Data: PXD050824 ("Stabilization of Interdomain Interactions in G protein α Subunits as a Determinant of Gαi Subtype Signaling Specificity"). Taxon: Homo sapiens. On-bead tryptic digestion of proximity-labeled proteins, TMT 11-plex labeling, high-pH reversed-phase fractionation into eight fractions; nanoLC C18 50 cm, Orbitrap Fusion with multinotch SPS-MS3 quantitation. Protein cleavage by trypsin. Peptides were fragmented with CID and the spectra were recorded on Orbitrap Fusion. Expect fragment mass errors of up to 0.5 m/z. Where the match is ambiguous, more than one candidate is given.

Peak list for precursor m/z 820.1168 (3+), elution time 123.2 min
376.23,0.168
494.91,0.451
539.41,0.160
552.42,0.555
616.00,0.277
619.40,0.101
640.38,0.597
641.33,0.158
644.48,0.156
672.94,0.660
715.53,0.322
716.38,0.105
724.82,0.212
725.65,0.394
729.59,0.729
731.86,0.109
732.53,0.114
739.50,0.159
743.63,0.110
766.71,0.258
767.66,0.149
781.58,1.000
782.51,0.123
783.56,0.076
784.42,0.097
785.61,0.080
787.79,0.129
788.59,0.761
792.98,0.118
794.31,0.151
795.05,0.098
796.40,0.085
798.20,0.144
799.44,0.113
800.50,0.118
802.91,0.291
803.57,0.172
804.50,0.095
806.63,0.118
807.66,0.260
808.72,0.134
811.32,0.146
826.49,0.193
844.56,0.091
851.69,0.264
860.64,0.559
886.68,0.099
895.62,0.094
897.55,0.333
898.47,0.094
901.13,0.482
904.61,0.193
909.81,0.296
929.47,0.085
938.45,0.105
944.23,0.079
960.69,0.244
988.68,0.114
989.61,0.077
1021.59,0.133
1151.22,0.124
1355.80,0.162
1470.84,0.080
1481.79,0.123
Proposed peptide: (tmt)-RFNLIDDSSGNLASVTYK(tmt)
Posterior probability: 99%
Mass error: +0.7 ppm
Explained intensity: 44%
Cleavages seen: 9 of 17
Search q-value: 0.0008
From protein: Sodium-dependent neutral amino acid transporter B(0)AT2 (SLC6A15, Q9H2J7)
Protein positions: 641-658
Species: Homo sapiens
Neutral mass: 2457.329 Da
Order not fixed by the main ion series: R1-D6, S8-N11
Peak labels: 376.23 -> y1, 494.91 -> b6++, 539.41 -> y2, 552.42 -> b7++, 619.40 -> a3, 640.38 -> y3, 641.33 -> y3 isotope, 724.82 -> b11++, 739.50 -> y4, 781.58 -> b12++, 784.42 -> y13-H2O++, 826.49 -> y5, 851.69 -> b14-H2O++, 860.64 -> b14++, 897.55 -> y6, 898.47 -> y6 isotope, 901.13 -> b15-H2O++, 960.69 -> b16++, 988.68 -> b6, 989.61 -> b6 isotope, 1355.80 -> y11, 1470.84 -> y12